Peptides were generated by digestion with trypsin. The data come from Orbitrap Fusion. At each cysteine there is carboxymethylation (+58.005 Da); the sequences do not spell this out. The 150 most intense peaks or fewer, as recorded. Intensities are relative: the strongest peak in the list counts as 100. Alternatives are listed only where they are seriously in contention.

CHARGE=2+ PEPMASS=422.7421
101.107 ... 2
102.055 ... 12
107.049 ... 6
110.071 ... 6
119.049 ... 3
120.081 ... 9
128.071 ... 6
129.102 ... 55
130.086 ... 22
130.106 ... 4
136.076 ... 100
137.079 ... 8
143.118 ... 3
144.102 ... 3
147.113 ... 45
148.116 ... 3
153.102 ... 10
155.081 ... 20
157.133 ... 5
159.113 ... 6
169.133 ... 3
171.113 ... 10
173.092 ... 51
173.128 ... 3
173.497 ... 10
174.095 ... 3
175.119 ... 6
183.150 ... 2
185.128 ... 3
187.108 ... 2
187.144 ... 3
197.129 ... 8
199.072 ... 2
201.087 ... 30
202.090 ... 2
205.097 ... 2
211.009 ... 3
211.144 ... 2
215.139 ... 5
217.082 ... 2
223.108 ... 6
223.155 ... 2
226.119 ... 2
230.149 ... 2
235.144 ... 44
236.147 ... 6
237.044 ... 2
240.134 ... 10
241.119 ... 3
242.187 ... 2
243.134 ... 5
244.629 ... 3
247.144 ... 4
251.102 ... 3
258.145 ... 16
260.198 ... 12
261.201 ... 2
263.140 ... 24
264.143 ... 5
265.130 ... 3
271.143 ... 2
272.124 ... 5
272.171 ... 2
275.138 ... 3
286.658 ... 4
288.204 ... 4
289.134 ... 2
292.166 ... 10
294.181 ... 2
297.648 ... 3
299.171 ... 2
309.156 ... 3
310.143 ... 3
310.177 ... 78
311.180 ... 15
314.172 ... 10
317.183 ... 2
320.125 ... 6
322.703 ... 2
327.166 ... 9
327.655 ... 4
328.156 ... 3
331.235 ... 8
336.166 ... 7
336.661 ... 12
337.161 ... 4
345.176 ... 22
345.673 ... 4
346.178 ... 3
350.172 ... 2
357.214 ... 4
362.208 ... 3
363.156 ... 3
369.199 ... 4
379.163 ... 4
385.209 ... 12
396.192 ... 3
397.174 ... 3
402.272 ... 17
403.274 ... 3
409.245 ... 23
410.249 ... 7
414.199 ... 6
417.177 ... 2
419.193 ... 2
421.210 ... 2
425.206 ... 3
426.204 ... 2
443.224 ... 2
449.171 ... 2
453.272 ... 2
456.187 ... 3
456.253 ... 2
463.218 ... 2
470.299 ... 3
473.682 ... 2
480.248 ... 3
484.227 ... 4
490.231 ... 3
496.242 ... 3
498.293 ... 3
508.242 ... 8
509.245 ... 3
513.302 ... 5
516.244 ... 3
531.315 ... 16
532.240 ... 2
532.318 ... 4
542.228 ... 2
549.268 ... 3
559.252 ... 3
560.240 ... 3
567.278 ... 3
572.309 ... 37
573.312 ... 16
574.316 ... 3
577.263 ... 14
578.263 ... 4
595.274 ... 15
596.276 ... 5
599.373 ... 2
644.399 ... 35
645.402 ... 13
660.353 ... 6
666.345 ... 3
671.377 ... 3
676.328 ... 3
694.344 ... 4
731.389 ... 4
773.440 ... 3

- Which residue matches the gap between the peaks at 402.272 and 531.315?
  Observed 129.043, residue mass 129.043, matched to glutamate (E).

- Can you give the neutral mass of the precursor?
  Applying (m/z − 1.00728) × 2 yields 843.470 Da.

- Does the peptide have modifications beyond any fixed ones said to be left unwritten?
  None.

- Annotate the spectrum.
  y(1) +K	147.11
y(2) +L	260.20
y(3) +A	331.24
y(4) +A	402.27
y(5) +E	531.32
y(6) +L	644.40
y(6)++	322.70
y(7) +E	773.44
b(2) +AE	201.09
b(3) +L	314.17
y(1)-H2O	129.10
y(1)-NH3	130.09
y(2)-H2O	242.19
y(5)-H2O	513.30
b(4)-H2O	425.21
b(5)-H2O	496.24
b(6)-H2O	567.28
a(2)	173.09
EAA internal	272.12
LEAA internal	385.21
immonium K	101.11
immonium E	102.06
y(1)-H2O isotope	130.11
y(1) isotope	148.12
a(2) isotope	174.10
b(2) isotope	202.09
y(2) isotope	261.20
y(4) isotope	403.27
y(5) isotope	532.32
y(6) isotope	645.40

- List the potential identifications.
  1. AELEAALK: 0.99
Looks chimeric with: KESYSVYVYK (3+, m/z 422.55): b(2) 258.15, y(2) 310.18, b(3) 345.18, y(3) 409.25, b(4) 508.24, y(4) 572.31, b(5) 595.27, y(5) 671.38, b(6) 694.34